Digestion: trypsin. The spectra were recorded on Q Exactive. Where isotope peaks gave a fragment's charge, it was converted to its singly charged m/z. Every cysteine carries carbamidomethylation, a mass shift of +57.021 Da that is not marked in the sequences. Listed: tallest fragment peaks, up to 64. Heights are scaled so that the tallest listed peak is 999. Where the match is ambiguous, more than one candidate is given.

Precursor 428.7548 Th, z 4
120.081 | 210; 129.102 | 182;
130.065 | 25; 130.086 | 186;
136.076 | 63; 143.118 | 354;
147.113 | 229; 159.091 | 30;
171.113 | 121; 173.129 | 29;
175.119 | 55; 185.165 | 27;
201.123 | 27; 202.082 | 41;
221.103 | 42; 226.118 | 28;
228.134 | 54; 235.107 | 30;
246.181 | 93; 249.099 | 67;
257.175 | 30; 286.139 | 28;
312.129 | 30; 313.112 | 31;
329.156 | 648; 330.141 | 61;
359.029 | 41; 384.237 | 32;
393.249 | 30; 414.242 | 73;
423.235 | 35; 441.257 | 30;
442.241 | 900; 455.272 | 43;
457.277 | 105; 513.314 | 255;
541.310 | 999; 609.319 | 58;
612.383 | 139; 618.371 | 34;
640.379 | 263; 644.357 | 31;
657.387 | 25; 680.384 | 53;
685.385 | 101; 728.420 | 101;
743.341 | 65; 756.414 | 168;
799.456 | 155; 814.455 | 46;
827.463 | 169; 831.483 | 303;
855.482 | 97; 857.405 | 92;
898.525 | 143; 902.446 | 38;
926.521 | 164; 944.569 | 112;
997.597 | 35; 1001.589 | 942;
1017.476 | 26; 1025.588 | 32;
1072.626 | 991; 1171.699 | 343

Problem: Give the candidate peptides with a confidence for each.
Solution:
* RGDIVVAGIGRPQFVK - 99%

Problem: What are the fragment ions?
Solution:
mz,ion
147.113,y1+ +K
246.181,y2+ +V
393.249,y3+ +F
831.483,y7+
944.569,y8+ +I
1001.589,y9+ +G
1072.626,y10+ +A
1171.699,y11+ +V
329.156,b3+ +RGD
442.241,b4+ +I
541.310,b5+ +V
640.379,b6+ +V
129.102,y1-H2O+
130.086,y1-NH3+
814.455,y7-NH3+
312.129,b3-NH3+
513.314,a5+
612.383,a6+
143.118,VA-CO internal
171.113,VA internal
226.118,PQ internal
228.134,VAG internal
286.139,GDI internal
384.237,GIGR internal
120.081,imm(F)